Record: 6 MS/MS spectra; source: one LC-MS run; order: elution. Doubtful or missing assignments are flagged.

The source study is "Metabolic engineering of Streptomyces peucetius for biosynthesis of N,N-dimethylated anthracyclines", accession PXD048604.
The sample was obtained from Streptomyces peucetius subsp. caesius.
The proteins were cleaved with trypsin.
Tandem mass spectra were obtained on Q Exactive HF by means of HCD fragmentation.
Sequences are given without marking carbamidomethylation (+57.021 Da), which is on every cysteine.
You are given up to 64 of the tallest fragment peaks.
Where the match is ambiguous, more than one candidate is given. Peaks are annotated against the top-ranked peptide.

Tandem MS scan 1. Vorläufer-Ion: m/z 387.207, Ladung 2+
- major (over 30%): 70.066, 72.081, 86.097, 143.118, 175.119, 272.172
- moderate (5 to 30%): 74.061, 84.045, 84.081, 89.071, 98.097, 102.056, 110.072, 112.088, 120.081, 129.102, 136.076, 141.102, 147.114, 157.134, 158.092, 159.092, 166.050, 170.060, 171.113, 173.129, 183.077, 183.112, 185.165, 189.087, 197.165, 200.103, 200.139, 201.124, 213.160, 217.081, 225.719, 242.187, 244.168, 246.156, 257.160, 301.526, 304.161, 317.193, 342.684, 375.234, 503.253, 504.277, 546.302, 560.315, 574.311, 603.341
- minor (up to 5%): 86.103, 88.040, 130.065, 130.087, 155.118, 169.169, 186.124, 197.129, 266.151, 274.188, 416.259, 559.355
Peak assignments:
  175.119 y1 +R
  246.156 y2 +A
  317.193 y3 +A
  574.311 y5 +WA
  200.103 b2 +AQ
  158.092 y1-NH3
  183.077 b2-NH3
  84.045 imm Q-NH3
  112.088 imm R-NH3
  159.092 imm W
First choice: AQWAAAR
Match confidence: less likely, 30%
Measured neutral mass: 772.399 Da

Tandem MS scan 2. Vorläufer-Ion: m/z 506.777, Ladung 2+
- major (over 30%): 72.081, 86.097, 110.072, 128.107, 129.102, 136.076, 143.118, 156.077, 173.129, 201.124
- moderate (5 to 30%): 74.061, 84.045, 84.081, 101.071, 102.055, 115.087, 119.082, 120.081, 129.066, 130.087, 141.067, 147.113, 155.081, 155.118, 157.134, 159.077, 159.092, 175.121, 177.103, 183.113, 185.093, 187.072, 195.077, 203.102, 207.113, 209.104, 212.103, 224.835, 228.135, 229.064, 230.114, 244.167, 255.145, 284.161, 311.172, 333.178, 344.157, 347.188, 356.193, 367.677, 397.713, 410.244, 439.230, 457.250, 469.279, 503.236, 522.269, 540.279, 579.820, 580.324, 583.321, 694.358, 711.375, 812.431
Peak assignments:
  147.113 y1 +K
  159.077 b2 +TG
  230.114 b3 +A
  540.279 b7
  129.102 y1-H2O
  130.087 y1-NH3
  201.124 y2-NH3
  141.067 b2-H2O
  212.103 b3-H2O
  522.269 b7-H2O
  74.061 a1
  84.081 imm K-NH3
First choice: TGAAAAPSAPAK
Match confidence: about even, 50%
Measured neutral mass: 1011.539 Da

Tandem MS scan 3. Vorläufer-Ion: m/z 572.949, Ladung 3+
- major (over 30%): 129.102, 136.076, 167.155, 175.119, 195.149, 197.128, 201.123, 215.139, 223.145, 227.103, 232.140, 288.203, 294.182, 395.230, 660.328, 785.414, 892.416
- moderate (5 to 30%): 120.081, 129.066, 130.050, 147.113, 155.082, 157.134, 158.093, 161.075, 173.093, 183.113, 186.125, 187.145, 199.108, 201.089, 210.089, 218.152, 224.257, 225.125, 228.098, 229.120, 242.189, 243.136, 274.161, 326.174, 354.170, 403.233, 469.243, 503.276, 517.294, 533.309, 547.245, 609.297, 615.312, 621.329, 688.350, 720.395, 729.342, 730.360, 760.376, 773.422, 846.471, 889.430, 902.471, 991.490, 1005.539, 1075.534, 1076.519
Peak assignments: no ion series assigned
First choice: unassigned
Measured neutral mass: 1715.825 Da

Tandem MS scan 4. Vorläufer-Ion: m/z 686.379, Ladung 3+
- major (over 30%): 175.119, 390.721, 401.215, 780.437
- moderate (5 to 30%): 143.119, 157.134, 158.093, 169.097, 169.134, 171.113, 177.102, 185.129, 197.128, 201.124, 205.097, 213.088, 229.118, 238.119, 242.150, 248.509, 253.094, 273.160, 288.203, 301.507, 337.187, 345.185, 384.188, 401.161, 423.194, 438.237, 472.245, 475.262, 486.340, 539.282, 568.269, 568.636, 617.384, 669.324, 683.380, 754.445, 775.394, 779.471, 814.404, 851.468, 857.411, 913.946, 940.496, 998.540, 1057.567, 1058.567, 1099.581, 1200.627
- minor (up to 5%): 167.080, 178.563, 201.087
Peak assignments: no ion series assigned
First choice: none found
Measured neutral mass: 2056.115 Da

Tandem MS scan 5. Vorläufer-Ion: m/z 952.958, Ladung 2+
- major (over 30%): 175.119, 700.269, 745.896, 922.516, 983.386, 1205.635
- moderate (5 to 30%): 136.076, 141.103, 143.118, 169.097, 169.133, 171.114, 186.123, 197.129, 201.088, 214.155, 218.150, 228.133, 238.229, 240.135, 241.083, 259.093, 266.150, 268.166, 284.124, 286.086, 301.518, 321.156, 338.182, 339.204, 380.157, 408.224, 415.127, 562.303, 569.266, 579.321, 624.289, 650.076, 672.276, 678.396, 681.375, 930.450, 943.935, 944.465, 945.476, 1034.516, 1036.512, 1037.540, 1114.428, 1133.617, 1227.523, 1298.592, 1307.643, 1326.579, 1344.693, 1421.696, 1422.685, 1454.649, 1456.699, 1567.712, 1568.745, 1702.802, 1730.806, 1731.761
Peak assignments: no ion series assigned
First choice: no reliable match
Measured neutral mass: 1903.901 Da

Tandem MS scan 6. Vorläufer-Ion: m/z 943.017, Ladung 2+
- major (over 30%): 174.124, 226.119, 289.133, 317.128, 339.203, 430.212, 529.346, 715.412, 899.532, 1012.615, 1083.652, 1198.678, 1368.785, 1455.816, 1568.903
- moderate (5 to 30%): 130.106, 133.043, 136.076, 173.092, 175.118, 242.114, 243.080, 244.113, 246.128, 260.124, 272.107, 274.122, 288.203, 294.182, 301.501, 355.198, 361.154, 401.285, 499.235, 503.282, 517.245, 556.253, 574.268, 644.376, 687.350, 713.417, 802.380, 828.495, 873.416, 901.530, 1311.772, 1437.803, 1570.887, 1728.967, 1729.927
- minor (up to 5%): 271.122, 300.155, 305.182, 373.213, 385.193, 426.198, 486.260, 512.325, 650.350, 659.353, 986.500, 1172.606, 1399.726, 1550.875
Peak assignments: no ion series assigned
First choice: unidentified
Measured neutral mass: 1884.019 Da